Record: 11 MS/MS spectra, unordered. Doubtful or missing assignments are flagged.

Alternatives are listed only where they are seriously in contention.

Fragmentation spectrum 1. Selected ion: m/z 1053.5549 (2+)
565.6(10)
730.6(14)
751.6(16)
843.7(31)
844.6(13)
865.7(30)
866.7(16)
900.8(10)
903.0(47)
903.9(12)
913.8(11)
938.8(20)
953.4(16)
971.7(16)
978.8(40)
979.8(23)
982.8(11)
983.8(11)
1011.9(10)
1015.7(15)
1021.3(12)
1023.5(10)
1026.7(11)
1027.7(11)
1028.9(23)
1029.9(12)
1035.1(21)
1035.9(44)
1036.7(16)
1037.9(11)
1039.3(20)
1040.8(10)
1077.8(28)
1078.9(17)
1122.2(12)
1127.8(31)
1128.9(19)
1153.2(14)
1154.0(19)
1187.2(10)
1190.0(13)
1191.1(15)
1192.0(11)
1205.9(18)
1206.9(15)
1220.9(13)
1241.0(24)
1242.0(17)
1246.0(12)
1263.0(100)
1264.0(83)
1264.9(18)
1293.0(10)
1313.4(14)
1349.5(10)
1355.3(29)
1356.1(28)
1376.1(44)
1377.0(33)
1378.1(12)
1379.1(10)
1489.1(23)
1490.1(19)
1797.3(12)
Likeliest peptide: GDEPAFLLGQVINGEGVVYK picked at isotope +1 - probable, 90% or GDEPAFLLGQVIN[Deamidated]GEGVVYK - unlikely, 5%
The extra dalton could be deamidation or an isotope peak.
Modified residues: none | Cleavages seen: 10 of 19 | Observed mass: 2105.095 Da (M+1 peak)
Annotation (top candidate):
ion	m/z
y5	565.6
b7	730.6
y7	751.6
b8	843.7
b8 isotope	844.6
y8	865.7
y8 isotope	866.7
b9	900.8
y17++	903.0
y9	978.8
y9 isotope	979.8
b10	1028.9
b10 isotope	1029.9
y10	1077.8
y10 isotope	1078.9
b11	1127.8
b11 isotope	1128.9
y11	1205.9
y11 isotope	1206.9
b12	1241.0
b12 isotope	1242.0
y12	1263.0
y12 isotope	1264.0
y13	1376.1
y13 isotope	1377.0
y14	1489.1
y14 isotope	1490.1

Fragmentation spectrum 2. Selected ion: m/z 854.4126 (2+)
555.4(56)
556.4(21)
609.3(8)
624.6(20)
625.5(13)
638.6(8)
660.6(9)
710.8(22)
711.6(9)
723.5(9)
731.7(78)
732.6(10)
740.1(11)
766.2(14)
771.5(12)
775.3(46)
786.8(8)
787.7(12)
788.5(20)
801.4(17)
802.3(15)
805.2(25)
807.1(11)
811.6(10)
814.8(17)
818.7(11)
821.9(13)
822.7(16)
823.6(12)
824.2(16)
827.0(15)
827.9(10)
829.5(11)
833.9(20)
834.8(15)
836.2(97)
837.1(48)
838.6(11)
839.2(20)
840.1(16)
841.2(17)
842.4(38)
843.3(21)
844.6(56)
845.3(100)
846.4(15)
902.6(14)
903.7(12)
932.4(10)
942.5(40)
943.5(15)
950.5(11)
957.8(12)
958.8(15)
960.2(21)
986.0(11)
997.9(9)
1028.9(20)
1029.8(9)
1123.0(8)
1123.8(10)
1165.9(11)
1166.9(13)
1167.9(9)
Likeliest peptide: not identified
Observed mass: 1706.811 Da

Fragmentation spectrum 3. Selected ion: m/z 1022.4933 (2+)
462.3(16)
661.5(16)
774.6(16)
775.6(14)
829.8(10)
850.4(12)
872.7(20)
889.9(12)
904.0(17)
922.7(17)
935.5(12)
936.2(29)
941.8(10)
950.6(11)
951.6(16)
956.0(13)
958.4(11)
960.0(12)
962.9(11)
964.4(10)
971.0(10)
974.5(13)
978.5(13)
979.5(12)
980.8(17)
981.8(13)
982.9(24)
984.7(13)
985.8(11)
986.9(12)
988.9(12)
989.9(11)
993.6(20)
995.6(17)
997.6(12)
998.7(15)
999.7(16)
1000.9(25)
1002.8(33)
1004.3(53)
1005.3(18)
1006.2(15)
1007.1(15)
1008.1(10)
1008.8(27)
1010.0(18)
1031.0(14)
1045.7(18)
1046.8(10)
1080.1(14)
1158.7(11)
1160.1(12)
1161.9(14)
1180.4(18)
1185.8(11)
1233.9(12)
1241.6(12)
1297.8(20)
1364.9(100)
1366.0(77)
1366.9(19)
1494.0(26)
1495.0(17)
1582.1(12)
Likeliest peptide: VTVSYEPSGDGSSTTITWR picked at isotope +1 - possible, 60% or another sequence or form - possible, 40%
Observed mass: 2042.972 Da (M+1 peak)
Annotation:
ion	m/z
y3	462.3
b6-H2O	661.5
y16++	872.7
y8	951.6
y9	1008.8
b12-H2O	1161.9
y13	1364.9
y13 isotope	1366.0
y14	1494.0
y14 isotope	1495.0
b16	1582.1

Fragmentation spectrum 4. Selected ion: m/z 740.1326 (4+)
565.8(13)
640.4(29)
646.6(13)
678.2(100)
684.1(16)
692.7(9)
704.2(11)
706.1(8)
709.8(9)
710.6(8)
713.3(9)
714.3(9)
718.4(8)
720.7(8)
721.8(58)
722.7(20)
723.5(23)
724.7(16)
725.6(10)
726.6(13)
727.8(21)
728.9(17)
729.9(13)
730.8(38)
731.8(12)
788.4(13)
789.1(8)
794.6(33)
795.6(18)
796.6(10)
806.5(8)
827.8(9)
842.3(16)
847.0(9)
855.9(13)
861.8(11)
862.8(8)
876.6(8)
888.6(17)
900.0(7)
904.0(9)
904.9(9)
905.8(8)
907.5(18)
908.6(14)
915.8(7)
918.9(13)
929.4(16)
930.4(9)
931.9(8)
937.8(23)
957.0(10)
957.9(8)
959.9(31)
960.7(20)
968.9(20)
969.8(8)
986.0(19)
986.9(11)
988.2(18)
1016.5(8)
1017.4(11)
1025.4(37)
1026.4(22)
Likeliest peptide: unidentified
Observed mass: 2956.501 Da

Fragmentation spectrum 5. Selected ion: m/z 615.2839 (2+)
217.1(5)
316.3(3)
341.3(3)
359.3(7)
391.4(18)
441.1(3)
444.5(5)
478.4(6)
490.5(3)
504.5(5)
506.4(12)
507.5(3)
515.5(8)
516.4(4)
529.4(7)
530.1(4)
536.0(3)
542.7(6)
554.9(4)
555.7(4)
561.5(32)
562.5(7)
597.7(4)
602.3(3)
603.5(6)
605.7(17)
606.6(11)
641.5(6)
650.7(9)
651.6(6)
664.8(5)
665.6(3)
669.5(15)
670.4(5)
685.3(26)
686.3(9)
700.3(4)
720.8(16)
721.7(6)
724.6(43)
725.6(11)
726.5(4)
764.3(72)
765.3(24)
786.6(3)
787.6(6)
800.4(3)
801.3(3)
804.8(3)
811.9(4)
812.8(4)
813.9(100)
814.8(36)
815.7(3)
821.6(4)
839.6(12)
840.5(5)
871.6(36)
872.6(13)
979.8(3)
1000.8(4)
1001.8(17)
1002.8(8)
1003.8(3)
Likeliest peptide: N[Deamidated]GWFYGISER - confident, 99%
Modified residues: deamidation on N1 | Cleavages seen: 6 of 9 | Observed mass: 1228.553 Da
Annotation:
ion	m/z
b3-H2O	341.3
b3	359.3
y3	391.4
a4	478.4
y4	504.5
b4	506.4
b4 isotope	507.5
y8++	529.4
y5	561.5
y5 isotope	562.5
b5	669.5
b5 isotope	670.4
y6	724.6
y6 isotope	725.6
b6	726.5
b7-H2O	821.6
b7	839.6
b7 isotope	840.5
y7	871.6
y7 isotope	872.6

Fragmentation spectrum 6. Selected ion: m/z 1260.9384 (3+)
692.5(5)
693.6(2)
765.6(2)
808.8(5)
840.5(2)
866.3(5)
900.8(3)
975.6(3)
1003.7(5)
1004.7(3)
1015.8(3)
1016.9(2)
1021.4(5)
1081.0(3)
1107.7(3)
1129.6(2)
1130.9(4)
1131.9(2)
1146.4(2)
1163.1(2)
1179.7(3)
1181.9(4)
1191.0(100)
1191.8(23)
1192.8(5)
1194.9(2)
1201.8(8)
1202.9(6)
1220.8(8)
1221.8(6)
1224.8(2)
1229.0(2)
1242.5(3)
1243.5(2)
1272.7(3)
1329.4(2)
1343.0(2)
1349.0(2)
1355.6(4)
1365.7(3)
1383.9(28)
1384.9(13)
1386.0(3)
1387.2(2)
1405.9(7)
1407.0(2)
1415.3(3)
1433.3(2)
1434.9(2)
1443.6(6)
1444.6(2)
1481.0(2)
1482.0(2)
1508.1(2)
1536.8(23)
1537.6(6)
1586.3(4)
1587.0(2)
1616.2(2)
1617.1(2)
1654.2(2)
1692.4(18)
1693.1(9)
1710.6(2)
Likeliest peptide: INGLPDVGEGGDLYPGGQ[Deamidated]YFDPLGFADDPETLAELK - possible, 50% or another sequence or form - possible, 50%
Observed mass: 3779.793 Da
Annotation:
ion	m/z
b7-NH3	692.5
b7-NH3 isotope	693.6
y8	900.8
y9	1015.8
y9 isotope	1016.9
y18++	1021.4
b12-NH3	1107.7
y10	1130.9
y10 isotope	1131.9
y22++	1191.0
y11	1201.8
y11 isotope	1202.9
b13-NH3	1220.8
b13-NH3 isotope	1221.8
y23++	1272.7
y24++	1329.4
y12	1349.0
b27++ or b14-NH3	1383.9
y13	1405.9
y13 isotope	1407.0
y26++	1415.3
y29++ or b16-H2O	1536.8
y15	1616.2
y15 isotope	1617.1
y32++	1692.4

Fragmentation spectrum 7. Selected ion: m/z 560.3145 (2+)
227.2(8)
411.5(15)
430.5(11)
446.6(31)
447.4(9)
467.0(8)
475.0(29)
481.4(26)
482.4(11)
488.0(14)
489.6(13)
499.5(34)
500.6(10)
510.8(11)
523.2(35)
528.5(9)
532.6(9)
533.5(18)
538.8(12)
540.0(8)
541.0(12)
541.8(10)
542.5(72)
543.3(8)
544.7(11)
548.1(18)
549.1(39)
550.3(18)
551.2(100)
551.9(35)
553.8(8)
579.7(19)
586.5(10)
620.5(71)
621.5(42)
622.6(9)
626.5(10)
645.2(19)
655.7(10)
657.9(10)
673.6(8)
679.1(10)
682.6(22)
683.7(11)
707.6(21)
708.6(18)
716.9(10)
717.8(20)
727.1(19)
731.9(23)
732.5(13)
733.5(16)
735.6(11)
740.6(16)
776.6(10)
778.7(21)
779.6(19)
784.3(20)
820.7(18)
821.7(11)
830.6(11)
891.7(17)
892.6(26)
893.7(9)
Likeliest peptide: GLQSISSSLAR picked at isotope +1 - confident, 99%
Modified residues: none | Cleavages seen: 5 of 10 | Protein: 3-hydroxybutyryl-CoA dehydrogenase (SELMODRAFT_171538, D8RH87) | Observed mass: 1118.614 Da (M+1 peak)
Annotation:
ion	m/z
y4	446.6
y4 isotope	447.4
b5-H2O	481.4
b5	499.5
b5 isotope	500.6
y5	533.5
precursor-H2O++	551.2
b6	586.5
y6	620.5
b7	673.6
y7	733.5
y8	820.7
y8 isotope	821.7

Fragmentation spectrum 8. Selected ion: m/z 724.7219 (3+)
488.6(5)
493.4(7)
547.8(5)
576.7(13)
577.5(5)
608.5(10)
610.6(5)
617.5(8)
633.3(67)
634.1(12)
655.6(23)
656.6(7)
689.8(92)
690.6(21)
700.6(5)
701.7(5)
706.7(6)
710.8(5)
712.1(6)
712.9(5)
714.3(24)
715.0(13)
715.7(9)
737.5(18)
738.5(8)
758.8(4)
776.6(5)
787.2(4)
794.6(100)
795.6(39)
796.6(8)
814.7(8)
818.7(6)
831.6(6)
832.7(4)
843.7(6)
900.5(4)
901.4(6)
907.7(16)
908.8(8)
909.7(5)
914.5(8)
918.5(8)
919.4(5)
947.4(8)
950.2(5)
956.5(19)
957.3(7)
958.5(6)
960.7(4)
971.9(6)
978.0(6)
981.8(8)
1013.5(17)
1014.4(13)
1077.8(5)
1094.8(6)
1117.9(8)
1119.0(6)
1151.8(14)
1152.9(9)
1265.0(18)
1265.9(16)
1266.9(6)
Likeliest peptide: M[Oxidation]IPALIYYLGLLGEDFQAK picked at isotope +1 - confident, 99%
Modified residues: oxidation on M1 | Cleavages seen: 12 of 18 | Observed mass: 2171.144 Da (M+1 peak)
Annotation:
ion	m/z
y4	493.4
b10++	576.7
y5	608.5
b11++	633.3
b6	655.6
b6 isotope	656.6
b12++	689.8
y6	737.5
y6 isotope	738.5
y7-H2O	776.6
y7	794.6
y7 isotope	795.6
b7	818.7
y8 or y16++	907.7
y17++	956.5
b8	981.8
b18++	1013.5
y10	1077.8
b9	1094.8
b10	1151.8
b10 isotope	1152.9
b11	1265.0
b11 isotope	1265.9

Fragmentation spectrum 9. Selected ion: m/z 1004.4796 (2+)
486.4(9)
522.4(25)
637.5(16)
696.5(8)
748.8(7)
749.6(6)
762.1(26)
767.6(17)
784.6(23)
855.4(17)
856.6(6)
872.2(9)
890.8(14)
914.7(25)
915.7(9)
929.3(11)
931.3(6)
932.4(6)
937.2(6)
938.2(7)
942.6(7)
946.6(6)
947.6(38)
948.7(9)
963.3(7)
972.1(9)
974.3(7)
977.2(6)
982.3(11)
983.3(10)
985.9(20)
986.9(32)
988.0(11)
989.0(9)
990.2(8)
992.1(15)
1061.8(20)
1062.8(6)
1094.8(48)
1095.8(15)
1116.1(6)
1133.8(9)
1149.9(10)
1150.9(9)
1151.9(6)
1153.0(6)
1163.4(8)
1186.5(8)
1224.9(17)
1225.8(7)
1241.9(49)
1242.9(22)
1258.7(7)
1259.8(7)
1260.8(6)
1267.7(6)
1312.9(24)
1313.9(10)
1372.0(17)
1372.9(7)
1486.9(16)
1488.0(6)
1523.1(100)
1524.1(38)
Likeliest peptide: DLAGEPLAFFYFDPYSR - confident, 99%
Modified residues: none | Cleavages seen: 9 of 16 | Observed mass: 2006.945 Da
Annotation:
ion	m/z
b5	486.4
y4	522.4
y5	637.5
b7	696.5
b8-H2O	749.6
y12++	762.1
b8	767.6
y6	784.6
y15++	890.8
b9	914.7
b9 isotope	915.7
y16-H2O++	938.2
y7	947.6
y7 isotope	948.7
b10	1061.8
b10 isotope	1062.8
y8	1094.8
y8 isotope	1095.8
b11	1224.9
b11 isotope	1225.8
y9	1241.9
y9 isotope	1242.9
y10	1312.9
y10 isotope	1313.9
b12	1372.0
b12 isotope	1372.9
b13	1486.9
b13 isotope	1488.0
y12	1523.1
y12 isotope	1524.1

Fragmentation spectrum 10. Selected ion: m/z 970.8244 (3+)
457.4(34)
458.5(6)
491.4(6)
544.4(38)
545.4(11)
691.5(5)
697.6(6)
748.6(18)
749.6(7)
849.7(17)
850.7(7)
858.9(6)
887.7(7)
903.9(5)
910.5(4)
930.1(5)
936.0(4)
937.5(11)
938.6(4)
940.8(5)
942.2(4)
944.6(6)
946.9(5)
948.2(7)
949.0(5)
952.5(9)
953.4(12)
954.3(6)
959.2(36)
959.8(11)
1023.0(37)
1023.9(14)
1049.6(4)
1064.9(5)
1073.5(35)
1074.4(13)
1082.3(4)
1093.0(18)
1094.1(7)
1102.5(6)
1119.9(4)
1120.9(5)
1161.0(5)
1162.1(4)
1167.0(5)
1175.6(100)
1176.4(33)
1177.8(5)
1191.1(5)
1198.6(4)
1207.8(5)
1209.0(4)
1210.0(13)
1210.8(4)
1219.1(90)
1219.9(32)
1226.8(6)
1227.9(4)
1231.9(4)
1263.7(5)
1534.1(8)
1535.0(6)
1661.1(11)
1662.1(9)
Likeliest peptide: FPFVPGLEGM[Oxidation]GVIEELGDGVTGFSPGQR picked at isotope +2 - probable, 85% or another sequence or form - unlikely, 15%
Modified residues: oxidation on M10 | Cleavages seen: 10 of 27 | Observed mass: 2909.451 Da (M+2 peak)
Annotation:
ion	m/z
y4	457.4
y4 isotope	458.5
b4	491.4
y5	544.4
y5 isotope	545.4
y6	691.5
y7	748.6
y7 isotope	749.6
y8	849.7
y8 isotope	850.7
b8	887.7
b9	944.6
b18++	952.5
y12	1177.8
y24++	1210.0
b24++	1226.8

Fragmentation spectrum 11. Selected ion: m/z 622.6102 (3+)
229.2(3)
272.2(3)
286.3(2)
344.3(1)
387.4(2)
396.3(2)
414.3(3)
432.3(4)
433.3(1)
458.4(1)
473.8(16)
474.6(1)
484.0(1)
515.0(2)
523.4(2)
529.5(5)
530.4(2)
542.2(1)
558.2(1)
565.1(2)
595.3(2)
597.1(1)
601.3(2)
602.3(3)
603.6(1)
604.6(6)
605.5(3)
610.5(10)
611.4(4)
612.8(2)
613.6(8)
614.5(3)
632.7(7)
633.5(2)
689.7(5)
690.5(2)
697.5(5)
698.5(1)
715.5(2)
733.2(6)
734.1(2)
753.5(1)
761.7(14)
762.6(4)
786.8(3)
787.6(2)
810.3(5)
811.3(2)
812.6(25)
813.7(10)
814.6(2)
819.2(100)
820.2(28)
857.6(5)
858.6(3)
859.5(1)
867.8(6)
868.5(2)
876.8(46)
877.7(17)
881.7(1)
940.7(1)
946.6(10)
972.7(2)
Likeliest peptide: IDDGSNPSITM[Oxidation]DQYHR picked at isotope +1 - probable, 90% or IDDGSNPSITM[Oxidation]DQ[Deamidated]YHR - unlikely, 5%
The extra dalton could be deamidation or an isotope peak.
Modified residues: oxidation on M11 | Cleavages seen: 4 of 15 | Protein: beta-glucosidase (SELMODRAFT_151109, D8RYS2) | Observed mass: 1864.809 Da (M+1 peak)
Annotation (top candidate):
ion	m/z
b2	229.2
b6	602.3
y13++	761.7
y14++	819.2
y15++	876.8

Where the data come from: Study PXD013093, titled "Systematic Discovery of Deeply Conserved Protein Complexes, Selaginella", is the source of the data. The sample analysed here came from Selaginella moellendorffii. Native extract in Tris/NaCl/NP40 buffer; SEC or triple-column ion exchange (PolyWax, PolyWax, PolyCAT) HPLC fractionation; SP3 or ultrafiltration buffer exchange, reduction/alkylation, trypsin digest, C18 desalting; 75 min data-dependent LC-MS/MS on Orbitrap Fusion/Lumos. Proteins were proteolysed with trypsin. Mass spectrometer: Orbitrap Fusion Lumos. MS2 resolution: low (0.5 m/z tolerance).